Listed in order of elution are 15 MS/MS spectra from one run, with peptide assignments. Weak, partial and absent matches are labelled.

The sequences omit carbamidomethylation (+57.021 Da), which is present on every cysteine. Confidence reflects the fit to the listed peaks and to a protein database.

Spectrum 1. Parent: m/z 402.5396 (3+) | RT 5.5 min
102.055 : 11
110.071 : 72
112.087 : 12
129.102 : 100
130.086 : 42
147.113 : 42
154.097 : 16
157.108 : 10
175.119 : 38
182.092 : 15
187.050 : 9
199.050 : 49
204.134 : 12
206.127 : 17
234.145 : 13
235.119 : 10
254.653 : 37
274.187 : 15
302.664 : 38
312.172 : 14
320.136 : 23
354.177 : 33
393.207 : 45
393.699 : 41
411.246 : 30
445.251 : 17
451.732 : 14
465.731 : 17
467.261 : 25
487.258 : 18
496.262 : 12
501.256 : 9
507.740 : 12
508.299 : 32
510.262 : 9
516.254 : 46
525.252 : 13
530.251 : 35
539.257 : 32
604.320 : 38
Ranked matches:
* RPSSW[+31.9898]RQEK - long shot
Peak annotations:
147.113,y1
525.252,y8^2
465.731,b7^2
530.251,b8^2
129.102,y1-H2O
130.086,y1-NH3
516.254,y8-H2O^2
102.055,immonium E
112.087,immonium R-NH3

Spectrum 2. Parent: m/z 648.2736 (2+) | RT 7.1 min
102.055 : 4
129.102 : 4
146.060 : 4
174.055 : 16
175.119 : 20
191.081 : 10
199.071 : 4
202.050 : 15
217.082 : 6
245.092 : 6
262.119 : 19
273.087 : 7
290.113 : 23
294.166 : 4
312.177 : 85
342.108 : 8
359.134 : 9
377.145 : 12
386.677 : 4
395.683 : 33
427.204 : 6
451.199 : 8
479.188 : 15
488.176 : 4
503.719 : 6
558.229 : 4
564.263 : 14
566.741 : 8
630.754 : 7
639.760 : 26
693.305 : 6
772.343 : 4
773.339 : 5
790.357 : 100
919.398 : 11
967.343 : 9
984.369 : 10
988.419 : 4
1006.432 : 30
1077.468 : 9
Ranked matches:
* W[+31.9898]ASEPEHDHR - very likely
Precursor error: -0.0 ppm; Explained intensity: 84%; Protein's organism: Homo sapiens
Peak annotations:
175.119,y1
312.177,y2
427.204,y3
564.263,y4
693.305,y5
790.357,y6
395.683,y6^2
919.398,y7
1006.432,y8
503.719,y8^2
1077.468,y9
290.113,b2
377.145,b3
984.369,b8
294.166,y2-H2O
772.343,y6-H2O
386.677,y6-H2O^2
451.199,y7-H2O^2
988.419,y8-H2O
359.134,b3-H2O
488.176,b4-H2O
191.081,a1
262.119,a2
639.760,precursor-NH3^2
199.071,SE-H2O internal
217.082,SE internal
479.188,PEHD internal
102.055,immonium E

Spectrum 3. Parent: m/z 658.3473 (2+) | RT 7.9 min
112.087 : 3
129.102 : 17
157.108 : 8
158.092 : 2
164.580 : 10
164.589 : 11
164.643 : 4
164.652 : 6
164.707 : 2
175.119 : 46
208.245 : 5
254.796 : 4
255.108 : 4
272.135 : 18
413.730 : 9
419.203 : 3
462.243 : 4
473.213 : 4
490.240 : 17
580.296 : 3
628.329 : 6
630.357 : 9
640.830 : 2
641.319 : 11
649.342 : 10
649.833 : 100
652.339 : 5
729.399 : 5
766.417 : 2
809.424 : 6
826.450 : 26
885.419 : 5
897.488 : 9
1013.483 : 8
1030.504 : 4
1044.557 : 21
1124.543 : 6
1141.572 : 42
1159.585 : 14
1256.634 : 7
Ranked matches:
* RDFAPP[+15.9949]GQQKR - likely
Peak annotations:
175.119,y1
729.399,y6
826.450,y7
413.730,y7^2
897.488,y8
1044.557,y9
1159.585,y10
580.296,y10^2
272.135,b2
419.203,b3
490.240,b4
885.419,b8
1013.483,b9
1141.572,b10
157.108,y1-H2O
158.092,y1-NH3
809.424,y7-NH3
255.108,b2-NH3
473.213,b4-NH3
1124.543,b10-NH3
462.243,a4
649.342,precursor-H2O^2
649.833,precursor-NH3^2
652.339,PP[+15.9949]GQQK internal
112.087,immonium R-NH3

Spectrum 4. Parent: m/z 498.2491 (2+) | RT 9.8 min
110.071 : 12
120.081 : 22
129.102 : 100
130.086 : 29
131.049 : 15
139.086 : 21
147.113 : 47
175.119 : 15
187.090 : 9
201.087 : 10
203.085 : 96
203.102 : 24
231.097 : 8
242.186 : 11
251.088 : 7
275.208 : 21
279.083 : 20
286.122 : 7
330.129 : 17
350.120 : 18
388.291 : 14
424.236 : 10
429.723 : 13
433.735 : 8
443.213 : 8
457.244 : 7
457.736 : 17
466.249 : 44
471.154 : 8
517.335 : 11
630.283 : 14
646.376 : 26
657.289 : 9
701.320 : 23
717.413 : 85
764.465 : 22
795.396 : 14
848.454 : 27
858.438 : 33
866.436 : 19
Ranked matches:
* M[+15.9949]MAEELKK - very likely
Precursor error: +0.9 ppm; Explained intensity: 53%; Specificity: one end was not made by the enzyme
Peak annotations:
147.113,y1
275.208,y2
388.291,y3
517.335,y4
646.376,y5
717.413,y6
848.454,y7
279.083,b2
350.120,b3
129.102,y1-H2O
130.086,y1-NH3
286.122,b3-CH4SO
657.289,b6-CH4SO
251.088,a2
466.249,precursor-CH4SO^2
330.129,AEE internal
443.213,AEEL internal

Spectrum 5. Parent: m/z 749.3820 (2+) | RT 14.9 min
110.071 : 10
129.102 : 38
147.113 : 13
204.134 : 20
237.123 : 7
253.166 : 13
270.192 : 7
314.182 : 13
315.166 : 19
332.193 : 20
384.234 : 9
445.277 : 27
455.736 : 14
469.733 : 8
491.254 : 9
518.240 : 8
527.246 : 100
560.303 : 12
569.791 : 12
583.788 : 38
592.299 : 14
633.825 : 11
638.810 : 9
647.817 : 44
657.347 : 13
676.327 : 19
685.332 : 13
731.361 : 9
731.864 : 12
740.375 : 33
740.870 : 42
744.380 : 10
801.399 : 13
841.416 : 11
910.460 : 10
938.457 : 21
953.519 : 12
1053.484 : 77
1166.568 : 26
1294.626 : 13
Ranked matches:
* LRNW[+15.9949]ASGHDLQGK - likely
Peak annotations:
147.113,y1
204.134,y2
332.193,y3
445.277,y4
560.303,y5
841.416,y8
270.192,b2
384.234,b3
657.347,b5
744.380,b6
801.399,b7
938.457,b8
469.733,b8^2
1053.484,b9
527.246,b9^2
1166.568,b10
583.788,b10^2
1294.626,b11
647.817,b11^2
676.327,b12^2
129.102,y1-H2O
314.182,y3-H2O
315.166,y3-NH3
253.166,b2-NH3
518.240,b9-H2O^2
638.810,b11-H2O^2
910.460,a8
740.375,precursor-H2O^2
740.870,precursor-NH3^2
110.071,immonium H

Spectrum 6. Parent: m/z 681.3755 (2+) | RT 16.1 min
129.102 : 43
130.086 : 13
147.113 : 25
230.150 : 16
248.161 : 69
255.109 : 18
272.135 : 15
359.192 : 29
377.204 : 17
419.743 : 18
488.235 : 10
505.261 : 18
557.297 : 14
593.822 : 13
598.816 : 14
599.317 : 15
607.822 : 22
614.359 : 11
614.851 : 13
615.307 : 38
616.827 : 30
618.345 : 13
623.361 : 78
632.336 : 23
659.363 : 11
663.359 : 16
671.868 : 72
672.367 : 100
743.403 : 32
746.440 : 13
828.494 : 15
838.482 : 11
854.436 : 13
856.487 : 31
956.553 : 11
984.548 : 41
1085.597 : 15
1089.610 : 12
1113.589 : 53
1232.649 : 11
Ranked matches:
* DRLTEKLQETK isolated at M+1 - near certain
Explained intensity: 89%; Protein's organism: Homo sapiens
Peak annotations:
147.113,y1
248.161,y2
377.204,y3
505.261,y4
618.345,y5
746.440,y6
1089.610,y9
623.361,y10^2
272.135,b2
615.307,b5
743.403,b6
856.487,b7
984.548,b8
1113.589,b9
557.297,b9^2
607.822,b10^2
129.102,y1-H2O
130.086,y1-NH3
230.150,y2-H2O
359.192,y3-H2O
488.235,y4-NH3
614.359,y10-H2O^2
614.851,y10-NH3^2
255.109,b2-NH3
838.482,b7-H2O
419.743,b7-H2O^2
598.816,b10-H2O^2
828.494,a7
956.553,a8
1085.597,a9
671.868,precursor-H2O^2
672.367,precursor-NH3^2
599.317,b10-H2O^2 13C

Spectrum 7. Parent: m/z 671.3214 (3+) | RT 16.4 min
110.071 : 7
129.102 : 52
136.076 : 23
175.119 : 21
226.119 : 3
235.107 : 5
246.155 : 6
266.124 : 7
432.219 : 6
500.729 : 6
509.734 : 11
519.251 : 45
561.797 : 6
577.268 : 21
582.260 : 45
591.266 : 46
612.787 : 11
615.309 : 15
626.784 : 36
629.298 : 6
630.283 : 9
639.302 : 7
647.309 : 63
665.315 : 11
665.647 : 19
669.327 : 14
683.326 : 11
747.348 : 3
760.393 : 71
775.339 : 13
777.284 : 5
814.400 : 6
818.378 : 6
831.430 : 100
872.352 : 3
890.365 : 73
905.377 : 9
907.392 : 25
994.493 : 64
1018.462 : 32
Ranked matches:
* ISREECDKYALQSQQ[+0.9840]R - toss-up
* ISREECDKYALQSQ[+0.9840]QR - toss-up
Positional isomers that this scan does not fully resolve.
Protein's organism: Homo sapiens
Peak annotations, assuming the first:
175.119,y1
432.219,y3
519.251,y4
647.309,y5
760.393,y6
831.430,y7
994.493,y8
561.797,y9^2
615.309,b5
775.339,b6
890.365,b7
1018.462,b8
509.734,b8^2
591.266,b9^2
626.784,b10^2
683.326,b11^2
747.348,b12^2
629.298,y5-H2O
630.283,y5-NH3
814.400,y7-NH3
872.352,b7-H2O
500.729,b8-H2O^2
582.260,b9-H2O^2
665.315,precursor-H2O^3
665.647,precursor-NH3^3
235.107,YA internal
136.076,immonium Y

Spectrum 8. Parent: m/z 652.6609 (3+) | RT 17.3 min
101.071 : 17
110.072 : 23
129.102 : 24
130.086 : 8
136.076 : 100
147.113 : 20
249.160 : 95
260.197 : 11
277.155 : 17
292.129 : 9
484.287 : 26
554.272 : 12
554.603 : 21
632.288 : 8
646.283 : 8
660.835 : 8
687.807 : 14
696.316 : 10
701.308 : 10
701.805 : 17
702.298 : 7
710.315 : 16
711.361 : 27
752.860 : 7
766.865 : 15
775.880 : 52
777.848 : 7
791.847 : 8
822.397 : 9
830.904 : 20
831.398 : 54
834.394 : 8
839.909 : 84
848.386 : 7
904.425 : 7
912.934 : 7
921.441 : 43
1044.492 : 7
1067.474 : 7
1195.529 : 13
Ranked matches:
* LYQETAIRDEHDSHIK isolated at M+1 - near certain
Explained intensity: 76%; Protein's organism: Homo sapiens
Peak annotations:
147.113,y1
260.197,y2
484.287,y4
660.835,y11^2
711.361,y12^2
775.880,y13^2
839.909,y14^2
921.441,y15^2
277.155,b2
848.386,b14^2
129.102,y1-H2O
130.086,y1-NH3
830.904,y14-H2O^2
831.398,y14-NH3^2
912.934,y15-NH3^2
249.160,a2
292.129,YQ internal
101.071,immonium Q
110.072,immonium H
136.076,immonium Y

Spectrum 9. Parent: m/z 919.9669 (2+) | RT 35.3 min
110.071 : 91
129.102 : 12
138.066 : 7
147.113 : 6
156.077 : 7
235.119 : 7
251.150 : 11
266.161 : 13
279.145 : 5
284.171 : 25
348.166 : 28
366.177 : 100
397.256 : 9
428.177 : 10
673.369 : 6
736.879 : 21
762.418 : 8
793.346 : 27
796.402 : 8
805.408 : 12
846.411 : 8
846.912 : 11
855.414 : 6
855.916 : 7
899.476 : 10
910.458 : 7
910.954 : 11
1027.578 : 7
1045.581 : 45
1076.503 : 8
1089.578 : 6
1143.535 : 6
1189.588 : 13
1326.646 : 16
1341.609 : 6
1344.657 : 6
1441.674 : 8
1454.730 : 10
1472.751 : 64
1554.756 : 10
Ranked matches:
* DLHPNTDPFKFEIHK isolated at M+1 - near certain
Explained intensity: 85%; Protein's organism: Homo sapiens
Peak annotations:
147.113,y1
284.171,y2
397.256,y3
673.369,y5
1045.581,y8
1472.751,y12
736.879,y12^2
805.408,y13^2
366.177,b3
793.346,b7
1441.674,b12
1554.756,b13
846.411,b14^2
129.102,y1-H2O
266.161,y2-H2O
1027.578,y8-H2O
1454.730,y12-H2O
796.402,y13-H2O^2
348.166,b3-H2O
910.458,precursor-H2O^2
910.954,precursor-NH3^2
235.119,HP internal
251.150,LH internal
428.177,PNTD internal
762.418,PFKFEI internal
110.071,immonium H
846.912,b14^2 13C

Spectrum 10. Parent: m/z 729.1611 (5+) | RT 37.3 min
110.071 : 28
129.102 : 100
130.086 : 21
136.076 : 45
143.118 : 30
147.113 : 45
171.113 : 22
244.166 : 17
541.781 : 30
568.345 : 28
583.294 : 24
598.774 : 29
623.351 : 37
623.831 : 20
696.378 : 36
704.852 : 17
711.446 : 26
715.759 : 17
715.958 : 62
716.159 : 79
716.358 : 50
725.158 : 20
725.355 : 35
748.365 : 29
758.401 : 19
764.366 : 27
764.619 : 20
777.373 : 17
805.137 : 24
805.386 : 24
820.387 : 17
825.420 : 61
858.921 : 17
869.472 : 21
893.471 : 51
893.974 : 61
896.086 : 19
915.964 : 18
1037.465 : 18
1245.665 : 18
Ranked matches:
* NRPGSALEKEVESM[+15.9949]GAHLNAYSTREHTAYYIK isolated at M+3 - very likely
Explained intensity: 59%; Protein's organism: Homo sapiens
Peak annotations:
147.113,y1
758.401,y6
858.921,y14^2
896.086,y23^3
583.294,b6
696.378,b7
825.420,b8
541.781,b10^2
820.387,b23^3
129.102,y1-H2O
130.086,y1-NH3
764.366,b14-NH3^2
715.759,precursor-CH4SO^5
725.158,precursor-NH3^5
110.071,immonium H
136.076,immonium Y
715.958,precursor-CH4SO^5 13C
716.159,precursor-CH4SO^5 13C2
716.358,precursor-CH4SO^5 13C3
725.355,precursor-NH3^5 13C

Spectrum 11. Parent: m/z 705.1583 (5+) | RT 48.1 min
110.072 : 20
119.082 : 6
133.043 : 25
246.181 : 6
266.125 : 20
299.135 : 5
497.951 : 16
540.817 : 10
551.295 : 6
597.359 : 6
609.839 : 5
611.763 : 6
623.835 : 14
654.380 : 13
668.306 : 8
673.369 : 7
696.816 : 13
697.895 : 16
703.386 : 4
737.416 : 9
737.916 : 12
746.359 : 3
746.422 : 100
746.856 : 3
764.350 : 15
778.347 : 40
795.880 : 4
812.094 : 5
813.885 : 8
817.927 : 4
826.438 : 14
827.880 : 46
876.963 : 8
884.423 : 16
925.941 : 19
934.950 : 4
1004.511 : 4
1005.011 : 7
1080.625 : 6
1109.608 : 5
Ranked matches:
* AGHPFM[+15.9949]WNQHLGYVLTCPSNLGTGLRGGVHVK isolated at M+2 - likely
* AGHPFMW[+15.9949]NQHLGYVLTCPSNLGTGLRGGVHVK isolated at M+2 - long shot
Positional isomers that this scan does not fully resolve.
Protein's organism: Homo sapiens
Peak annotations, assuming the first:
246.181,y2
1080.625,y11
540.817,y11^2
597.359,y12^2
654.380,y13^2
697.895,y14^2
746.422,y15^2
497.951,y15^3
826.438,y16^2
551.295,y16^3
876.963,y17^2
266.125,b3
611.763,b10^2
668.306,b11^2
696.816,b12^2
778.347,b13^2
827.880,b14^2
884.423,b15^2
934.950,b16^2
737.416,y15-H2O^2
737.916,y15-NH3^2
817.927,y16-NH3^2
925.941,b16-H2O^2
299.135,PSN internal
110.072,immonium H
133.043,immonium C(cam)

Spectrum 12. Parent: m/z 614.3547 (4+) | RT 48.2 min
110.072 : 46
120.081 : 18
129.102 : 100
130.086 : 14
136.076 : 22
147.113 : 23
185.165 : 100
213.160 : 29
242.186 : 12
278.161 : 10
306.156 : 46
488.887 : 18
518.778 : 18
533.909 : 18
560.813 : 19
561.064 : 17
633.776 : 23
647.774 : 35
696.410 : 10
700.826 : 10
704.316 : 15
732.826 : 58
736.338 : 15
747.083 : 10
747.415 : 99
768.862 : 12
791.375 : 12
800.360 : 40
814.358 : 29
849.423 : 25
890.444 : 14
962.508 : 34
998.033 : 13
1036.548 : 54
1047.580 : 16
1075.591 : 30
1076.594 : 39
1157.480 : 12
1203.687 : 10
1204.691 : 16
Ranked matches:
* IVPFRGDYLLLKPEKCYLVK isolated at M+3 - toss-up
Peak annotations:
147.113,y1
1036.548,y8
518.778,y8^2
747.083,y18^3
213.160,b2
129.102,y1-H2O
130.086,y1-NH3
185.165,a2
736.338,PFRGDY internal
791.375,PEKCYL internal
120.081,immonium F
136.076,immonium Y
747.415,y18^3 13C

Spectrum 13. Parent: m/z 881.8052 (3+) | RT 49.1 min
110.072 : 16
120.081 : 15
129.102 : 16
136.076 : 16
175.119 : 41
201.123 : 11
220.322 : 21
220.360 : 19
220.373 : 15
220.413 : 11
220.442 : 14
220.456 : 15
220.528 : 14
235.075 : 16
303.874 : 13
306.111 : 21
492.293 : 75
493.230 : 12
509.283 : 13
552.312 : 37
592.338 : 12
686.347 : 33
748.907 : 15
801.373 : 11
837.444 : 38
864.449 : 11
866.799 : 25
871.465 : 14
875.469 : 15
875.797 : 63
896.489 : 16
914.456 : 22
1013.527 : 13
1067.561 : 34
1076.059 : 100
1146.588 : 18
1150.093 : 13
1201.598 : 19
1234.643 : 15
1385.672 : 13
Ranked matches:
* APSPRPGPGPLRQQGPPTPFDFLGR isolated at M+1 - very likely
Explained intensity: 52%; Protein's organism: Homo sapiens
Peak annotations:
175.119,y1
492.293,y4
1146.588,y10
1067.561,y20^2
509.283,b5
592.338,b12^2
748.907,b15^2
896.489,b18^2
1076.059,b21^2
1234.643,b24^2
837.444,b17-NH3^2
875.469,precursor-H2O^3
875.797,precursor-NH3^3
120.081,immonium F

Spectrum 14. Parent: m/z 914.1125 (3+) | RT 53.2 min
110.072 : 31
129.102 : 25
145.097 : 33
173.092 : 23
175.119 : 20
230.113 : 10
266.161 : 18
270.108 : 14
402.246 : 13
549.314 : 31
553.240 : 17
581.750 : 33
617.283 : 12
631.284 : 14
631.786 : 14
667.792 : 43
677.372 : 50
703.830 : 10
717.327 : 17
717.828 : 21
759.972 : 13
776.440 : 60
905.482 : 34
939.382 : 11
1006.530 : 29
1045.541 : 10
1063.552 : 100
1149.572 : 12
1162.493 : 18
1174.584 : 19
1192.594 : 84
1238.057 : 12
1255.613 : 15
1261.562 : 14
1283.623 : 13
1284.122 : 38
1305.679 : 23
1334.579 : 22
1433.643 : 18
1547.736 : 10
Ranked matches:
* TAGPDCNFRVTDVIEGTEVQFQVR isolated at M+2 - near certain
Explained intensity: 72%; Protein's organism: Homo sapiens
Peak annotations:
175.119,y1
402.246,y3
549.314,y4
677.372,y5
776.440,y6
905.482,y7
1006.530,y8
1063.552,y9
1192.594,y10
1305.679,y11
1283.623,y22^2
173.092,b2
230.113,b3
1334.579,b12
667.792,b12^2
1433.643,b13
717.327,b13^2
1045.541,y9-H2O
1174.584,y10-H2O
145.097,a2
270.108,GPD internal
717.828,b13^2 13C
1284.122,y22^2 13C

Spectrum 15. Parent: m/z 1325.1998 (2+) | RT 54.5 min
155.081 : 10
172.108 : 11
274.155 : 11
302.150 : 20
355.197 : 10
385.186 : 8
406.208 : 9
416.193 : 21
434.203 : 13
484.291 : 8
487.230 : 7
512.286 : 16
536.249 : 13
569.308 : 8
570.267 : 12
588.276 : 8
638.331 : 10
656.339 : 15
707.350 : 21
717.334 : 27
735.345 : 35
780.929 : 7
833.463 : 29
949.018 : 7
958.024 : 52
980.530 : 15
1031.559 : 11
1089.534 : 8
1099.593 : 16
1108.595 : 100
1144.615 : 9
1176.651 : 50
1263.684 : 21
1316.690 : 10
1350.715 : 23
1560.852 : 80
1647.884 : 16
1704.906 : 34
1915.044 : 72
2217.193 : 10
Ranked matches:
* TFGGAPGFPLGSPLSSPVFPR[+14.0157]AGFGSK - long shot
Peak annotations:
833.463,y8
980.530,y9
1176.651,y11
1263.684,y12
1350.715,y13
1560.852,y15
780.929,y15^2
1647.884,y16
1704.906,y17
1915.044,y19
958.024,y19^2
1031.559,y20^2
1108.595,y22^2
434.203,b5
588.276,b7
735.345,b8
1089.534,b12
949.018,y19-H2O^2
1099.593,y22-H2O^2
416.193,b5-H2O
570.267,b7-H2O
717.334,b8-H2O
406.208,a5
707.350,a8
1316.690,precursor-NH3^2
155.081,PG internal
302.150,PGF internal
355.197,PLGS internal
512.286,PGFPL internal
569.308,PGFPLG internal

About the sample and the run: The origin of the sample is Homo sapiens. Experimental condition: material: right atrium biopsy; clinical group: mitral valve regurgitation; fraction: 7. The peptides come from proteins digested with trypsin. Instrument: Q Exactive (fragmentation by HCD).